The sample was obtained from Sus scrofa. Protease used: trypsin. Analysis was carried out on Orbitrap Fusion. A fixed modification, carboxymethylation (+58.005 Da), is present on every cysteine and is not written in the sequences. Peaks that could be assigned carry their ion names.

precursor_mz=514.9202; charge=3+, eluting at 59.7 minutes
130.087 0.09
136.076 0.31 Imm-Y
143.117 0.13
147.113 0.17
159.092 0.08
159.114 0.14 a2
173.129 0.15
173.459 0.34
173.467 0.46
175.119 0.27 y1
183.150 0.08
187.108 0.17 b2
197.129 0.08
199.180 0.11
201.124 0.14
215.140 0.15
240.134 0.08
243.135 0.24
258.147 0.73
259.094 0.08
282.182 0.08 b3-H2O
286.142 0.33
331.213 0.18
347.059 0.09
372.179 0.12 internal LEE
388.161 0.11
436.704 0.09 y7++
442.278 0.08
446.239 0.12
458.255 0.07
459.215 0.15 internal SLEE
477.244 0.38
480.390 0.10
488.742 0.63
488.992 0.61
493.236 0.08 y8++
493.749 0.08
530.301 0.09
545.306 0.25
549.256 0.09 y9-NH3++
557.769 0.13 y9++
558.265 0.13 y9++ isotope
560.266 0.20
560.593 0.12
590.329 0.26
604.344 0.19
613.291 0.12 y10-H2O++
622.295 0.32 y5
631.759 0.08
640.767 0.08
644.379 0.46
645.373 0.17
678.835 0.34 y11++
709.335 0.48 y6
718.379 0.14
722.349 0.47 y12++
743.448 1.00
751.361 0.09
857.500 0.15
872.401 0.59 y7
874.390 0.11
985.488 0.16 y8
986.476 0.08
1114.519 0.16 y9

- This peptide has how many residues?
  A total of 13 residues.

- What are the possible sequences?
  VSLEEIYSGCTKR (99%)

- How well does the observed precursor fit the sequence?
  The theoretical m/z is 514.9205, which gives an error of -0.5 ppm.

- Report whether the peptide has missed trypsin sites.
  Count: 1. Location: after K12.

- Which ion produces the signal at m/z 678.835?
  Ion: y11++. m/z: 678.835. Corresponds to the last 11 residues (LEEIYSGCTKR), charge 2+.